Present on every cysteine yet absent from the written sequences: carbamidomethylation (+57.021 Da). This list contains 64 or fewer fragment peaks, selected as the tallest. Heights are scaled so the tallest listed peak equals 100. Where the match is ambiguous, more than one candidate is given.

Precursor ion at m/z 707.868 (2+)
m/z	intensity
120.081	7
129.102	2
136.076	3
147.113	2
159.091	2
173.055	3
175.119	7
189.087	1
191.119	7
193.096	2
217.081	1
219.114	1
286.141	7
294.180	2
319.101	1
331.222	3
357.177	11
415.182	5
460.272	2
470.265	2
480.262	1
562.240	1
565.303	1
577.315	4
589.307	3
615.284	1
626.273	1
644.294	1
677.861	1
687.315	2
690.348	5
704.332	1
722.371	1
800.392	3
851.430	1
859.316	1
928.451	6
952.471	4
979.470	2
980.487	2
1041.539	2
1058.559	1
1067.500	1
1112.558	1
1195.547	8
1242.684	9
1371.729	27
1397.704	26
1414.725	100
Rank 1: [Carbamyl]-ELALQLDEERR (confidence 90%)
PTMs: carbamylation on the N-terminus
Chemical formula: C58H99N19O22
Calculated mass: 1413.7212 Da
Matched intensity: 57%
Backbone bonds with an ion: 9 of 10
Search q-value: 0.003
Observed mass: 1413.721 Da
Fragment assignments:
173.055 → b1
175.119 → y1
286.141 → b2
331.222 → y2
357.177 → b3
460.272 → y3
470.265 → b4
565.303 → y9++
589.307 → y4
687.315 → y5-NH3
704.332 → y5
800.392 → y6-NH3
928.451 → y7-NH3
1041.539 → y8-NH3
1058.559 → y8
1067.500 → b9-NH3
1112.558 → y9-NH3
1242.684 → y10
1414.725 → precursor

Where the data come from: Species in the dataset: Spodoptera frugiperda and Trichoplusia ni. Sample details: strain: High Five; material: cells; extract: tryptic peptides, high pH reversed-phase prefractionated; method: MaxQuant Andromeda peak list, HCD FTMS. Proteolysis was carried out with trypsin. The software merged each recognised isotope cluster into one peak at charge 1.